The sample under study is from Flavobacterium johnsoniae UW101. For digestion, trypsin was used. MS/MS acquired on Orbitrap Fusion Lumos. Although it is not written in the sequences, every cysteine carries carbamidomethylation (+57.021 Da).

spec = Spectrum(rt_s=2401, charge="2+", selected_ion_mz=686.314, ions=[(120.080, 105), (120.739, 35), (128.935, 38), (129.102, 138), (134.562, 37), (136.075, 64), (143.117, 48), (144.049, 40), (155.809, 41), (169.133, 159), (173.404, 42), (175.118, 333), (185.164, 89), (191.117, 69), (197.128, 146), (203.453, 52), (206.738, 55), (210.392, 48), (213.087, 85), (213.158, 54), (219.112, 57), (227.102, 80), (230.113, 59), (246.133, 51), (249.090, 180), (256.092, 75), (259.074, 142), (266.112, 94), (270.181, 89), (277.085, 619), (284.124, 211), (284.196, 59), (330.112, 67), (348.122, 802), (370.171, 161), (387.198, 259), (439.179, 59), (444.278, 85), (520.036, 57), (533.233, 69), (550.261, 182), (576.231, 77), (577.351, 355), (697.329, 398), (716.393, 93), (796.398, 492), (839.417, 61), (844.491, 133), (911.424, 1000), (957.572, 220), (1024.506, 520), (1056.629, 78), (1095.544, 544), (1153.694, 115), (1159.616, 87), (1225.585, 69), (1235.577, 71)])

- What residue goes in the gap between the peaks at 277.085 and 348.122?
  Delta = 71.037; match: alanine (A) (residue mass 71.037).

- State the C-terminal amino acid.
  Arginine, written R.

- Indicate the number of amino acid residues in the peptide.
  11 residues long.

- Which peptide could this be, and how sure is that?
  M[Oxidation]EAIDVFYPDR, 99%

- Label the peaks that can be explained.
  175.118 y1, 387.198 y3, 550.261 y4, 697.329 y5, 796.398 y6, 911.424 y7, 1024.506 y8, 1095.544 y9, 277.085 b2, 348.122 b3, 576.231 b5, 370.171 y3-NH3, 533.233 y4-NH3, 213.087 b2-CH4SO, 259.074 b2-H2O, 284.124 b3-CH4SO, 330.112 b3-H2O, 249.090 a2, 120.080 imm(F), 136.075 imm(Y)
Looks chimeric with: AFPVIKDLVVDR (2+), giving 219.112 b2, 716.393 y6, 844.491 y7, 957.572 y8, 1153.694 y10